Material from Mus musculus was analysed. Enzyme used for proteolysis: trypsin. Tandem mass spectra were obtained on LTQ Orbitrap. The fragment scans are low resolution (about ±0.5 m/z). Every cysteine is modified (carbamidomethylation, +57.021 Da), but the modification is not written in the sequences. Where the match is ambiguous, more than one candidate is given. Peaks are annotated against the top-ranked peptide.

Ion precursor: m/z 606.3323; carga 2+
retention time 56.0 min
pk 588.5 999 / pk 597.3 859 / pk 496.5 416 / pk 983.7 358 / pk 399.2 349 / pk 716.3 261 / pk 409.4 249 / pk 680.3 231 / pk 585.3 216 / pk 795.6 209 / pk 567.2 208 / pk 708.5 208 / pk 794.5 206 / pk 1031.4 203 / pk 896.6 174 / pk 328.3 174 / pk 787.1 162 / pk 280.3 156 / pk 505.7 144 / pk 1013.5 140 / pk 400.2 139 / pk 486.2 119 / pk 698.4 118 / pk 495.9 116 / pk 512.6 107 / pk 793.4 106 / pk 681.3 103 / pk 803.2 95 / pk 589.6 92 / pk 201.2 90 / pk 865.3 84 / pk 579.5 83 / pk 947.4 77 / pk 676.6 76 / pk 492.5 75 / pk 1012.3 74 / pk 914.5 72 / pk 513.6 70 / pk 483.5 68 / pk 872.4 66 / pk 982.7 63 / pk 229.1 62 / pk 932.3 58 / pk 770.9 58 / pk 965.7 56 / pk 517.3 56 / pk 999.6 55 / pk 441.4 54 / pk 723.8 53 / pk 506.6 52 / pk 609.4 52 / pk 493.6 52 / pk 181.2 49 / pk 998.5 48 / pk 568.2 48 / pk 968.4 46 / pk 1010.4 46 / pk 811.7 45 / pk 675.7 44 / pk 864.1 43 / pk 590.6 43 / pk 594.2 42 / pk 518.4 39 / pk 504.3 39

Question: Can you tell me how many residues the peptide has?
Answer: Length: 11 residues.

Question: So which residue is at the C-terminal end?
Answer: R = arginine.

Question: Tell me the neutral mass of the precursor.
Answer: 1210.650 Da, the result of (m/z minus 1.00728) times 2.

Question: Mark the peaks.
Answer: 181.2 [y1 +R(+6)], 280.3 [y2 +V], 409.4 [y3 +E], 496.5 [y4 +S], 609.4 [y5 +L], 708.5 [y6 +V], 795.6 [y7 +S], 896.6 [y8 +T], 983.7 [y9 +S], 492.5 [y9²⁺], 229.1 [b2 +DL], 504.3 [b5 +STS], 716.3 [b7 +VL], 1031.4 [b10 +SEV], 965.7 [y9-H2O], 399.2 [b4-H2O], 486.2 [b5-H2O], 585.3 [b6-H2O], 698.4 [b7-H2O], 914.5 [b9-H2O], 1013.5 [b10-H2O], 201.2 [a2], 597.3 [p-H2O²⁺]

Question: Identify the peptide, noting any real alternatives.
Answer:
* DLSTSVLSEVR(+6) | 99%

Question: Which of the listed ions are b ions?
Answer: b2, b5, b7 and b10.

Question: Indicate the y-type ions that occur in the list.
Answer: y1, y2, y3, y4, y5, y6, y7, y8 and y9.

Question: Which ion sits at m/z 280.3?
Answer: The peak at m/z 280.3 is y2: the last 2 residues (VR), charge 1+.